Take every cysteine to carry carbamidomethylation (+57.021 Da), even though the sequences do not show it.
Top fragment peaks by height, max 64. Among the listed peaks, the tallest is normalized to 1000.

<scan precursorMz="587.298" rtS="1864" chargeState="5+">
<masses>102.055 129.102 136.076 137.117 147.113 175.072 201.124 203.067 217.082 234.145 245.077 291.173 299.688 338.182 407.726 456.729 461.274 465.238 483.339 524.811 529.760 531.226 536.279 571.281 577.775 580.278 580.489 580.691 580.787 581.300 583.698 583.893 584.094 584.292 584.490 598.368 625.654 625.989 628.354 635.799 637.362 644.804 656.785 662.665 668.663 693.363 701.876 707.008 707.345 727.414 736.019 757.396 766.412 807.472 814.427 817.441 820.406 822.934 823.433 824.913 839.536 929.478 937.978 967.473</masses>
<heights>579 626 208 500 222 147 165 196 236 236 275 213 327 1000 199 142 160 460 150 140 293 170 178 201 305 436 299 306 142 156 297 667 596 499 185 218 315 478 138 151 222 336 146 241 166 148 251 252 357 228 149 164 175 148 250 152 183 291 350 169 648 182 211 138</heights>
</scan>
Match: KRVVDESDETENQEEKAKENLNLSK
Certainty: 99%
Runners-up: none found
Modified residues: none; Elemental formula: C120H202N36O49; Calculated mass: 2931.4421 Da; Explained intensity: 69%; Bonds covered: 14 of 24; Protein: WD repeat and HMG-box DNA-binding protein 1 (WDHD1, O75717); Protein positions: 1084-1108; Protein's organism: Homo sapiens; Measured neutral mass: 2931.454 Da
Matched peaks: parent-17^5 = 583.893; y1-18 = 129.102; parent-17^5 iso1 = 584.094; imm E = 102.055; parent-17^5 iso2 = 584.292; y16^3 iso1 = 625.989; b8^2 = 465.238; b10^2 = 580.278; y18^3 iso1 = 707.345; y14^2 iso1 = 823.433; b11^2 = 644.804; b5^2 = 299.688; y16^3 = 625.654; parent-18^5 = 583.698; b9^2 = 529.760; y14^2 = 822.934; int(DE) = 245.077; y18^3 = 707.008; y12^2 = 701.876; y2 = 234.145; int(ES) = 217.082; b6 = 727.414; y1 = 147.113; y11^2 = 637.362; b5 = 598.368; b5-17^2 = 291.173; y16^2 = 937.978; b10-18^2 = 571.281; b7^2 = 407.726; int(SD) = 203.067; parent-17^5 iso3 = 584.490; b8 = 929.478; y17^3 = 668.663; int(LS) = 201.124; y13-17^2 = 757.396; y4 = 461.274; y7 = 817.441; b11-18^2 = 635.799; b4 = 483.339; y19^3 = 736.019; y12-17^2 = 693.363; int(SD-28) = 175.072; b8-17^2 = 456.729; y11-18^2 = 628.354

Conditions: The sample was obtained from Homo sapiens. Experimental condition: extract: whole proteome; method: triplex SILAC (light/medium/heavy), basic reversed-phase fractionation, Q Exactive; silac mix: light DMSO, medium lenalidomide 1 uM, heavy lenalidomide 10 uM; fraction: 09. Cleavage enzyme: trypsin. The fragmentation method was HCD.